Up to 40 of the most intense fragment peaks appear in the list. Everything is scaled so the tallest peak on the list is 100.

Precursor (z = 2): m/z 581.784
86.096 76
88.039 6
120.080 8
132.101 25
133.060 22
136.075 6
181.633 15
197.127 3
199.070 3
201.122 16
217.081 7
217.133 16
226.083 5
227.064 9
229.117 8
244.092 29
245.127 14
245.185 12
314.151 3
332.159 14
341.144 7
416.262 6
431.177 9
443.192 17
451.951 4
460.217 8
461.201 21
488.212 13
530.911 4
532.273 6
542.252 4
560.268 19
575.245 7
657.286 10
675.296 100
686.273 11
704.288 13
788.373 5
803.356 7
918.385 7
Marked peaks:
132.101  y1
245.185  y2
244.092  b2
341.144  b3
488.212  b4
575.245  b5
704.288  b6
803.356  b7
918.385  b8
226.083  b2-18
227.064  b2-17
686.273  b6-18
88.039  a1
460.217  a4
199.070  internal SE-18
201.122  internal EV-28
217.081  internal SE
217.133  internal PF-28
229.117  internal EV
245.127  internal PF
314.151  internal PFS-18
332.159  internal PFS
431.177  internal SEVD
461.201  internal PFSE
560.268  internal PFSEV
675.296  internal PFSEVD
86.096  L/I immonium
120.080  F immonium
Peptide: DQPFSEVDIL (confidence 99%)
Molecular formula: C52H79N11O19
Cleavages seen: 8 of 9
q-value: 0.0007
Measured neutral mass: 1161.553 Da
Specificity: one end was not made by the enzyme
Residues whose order the peaks leave open: D1-Q2

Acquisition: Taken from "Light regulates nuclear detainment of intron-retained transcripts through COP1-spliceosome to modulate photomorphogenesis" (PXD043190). Source species: Arabidopsis thaliana. Conditions of this sample: genotype: DCS2 overexpression (YFP tag); treatment: immunoprecipitation bait DCS2 (YFP tag). The protease here was trypsin. MS/MS on Orbitrap Fusion, fragmentation by HCD.